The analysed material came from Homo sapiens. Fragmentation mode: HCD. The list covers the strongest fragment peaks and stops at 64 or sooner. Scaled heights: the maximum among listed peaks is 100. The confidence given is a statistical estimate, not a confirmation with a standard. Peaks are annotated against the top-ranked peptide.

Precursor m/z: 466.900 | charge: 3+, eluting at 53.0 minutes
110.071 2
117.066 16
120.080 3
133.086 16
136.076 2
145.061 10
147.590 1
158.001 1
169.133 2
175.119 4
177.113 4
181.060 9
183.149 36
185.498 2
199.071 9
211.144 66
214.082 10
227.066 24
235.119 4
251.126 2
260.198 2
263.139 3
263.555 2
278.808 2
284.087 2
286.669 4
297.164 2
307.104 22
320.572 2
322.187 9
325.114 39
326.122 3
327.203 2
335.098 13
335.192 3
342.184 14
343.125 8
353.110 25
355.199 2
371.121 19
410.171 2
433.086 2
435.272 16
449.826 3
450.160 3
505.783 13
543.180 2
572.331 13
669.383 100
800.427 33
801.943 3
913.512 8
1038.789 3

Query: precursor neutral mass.
1397.678 Da; that is (m/z − 1.00728) times 3.

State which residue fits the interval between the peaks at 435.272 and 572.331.
Subtraction gives 137.059, which matches the residue mass of histidine (H) (137.059).

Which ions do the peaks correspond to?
{"y1 +R": 175.119, "y2 +F": 322.187, "y3 +L": 435.272, "y4 +H": 572.331, "y4²⁺": 286.669, "y5 +P": 669.383, "y5²⁺": 335.192, "y6 +M": 800.427, "y7 +L": 913.512, "y8²⁺ +P": 505.783, "b2-H2O": 227.066, "b3-H2O": 284.087, "b4-H2O": 371.121, "int GS-CO": 117.066, "int GS": 145.061, "int PL-CO": 183.149, "int PL": 211.144, "int PH": 235.119, "int PLM": 342.184, "int GSPL": 355.199, "Imm-H": 110.071, "Imm-F": 120.080}

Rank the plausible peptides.
EDGSPLMPHLFR
Reliability: secure

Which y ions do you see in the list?
y1, y2, y3, y4, y5, y6, y7 and y8.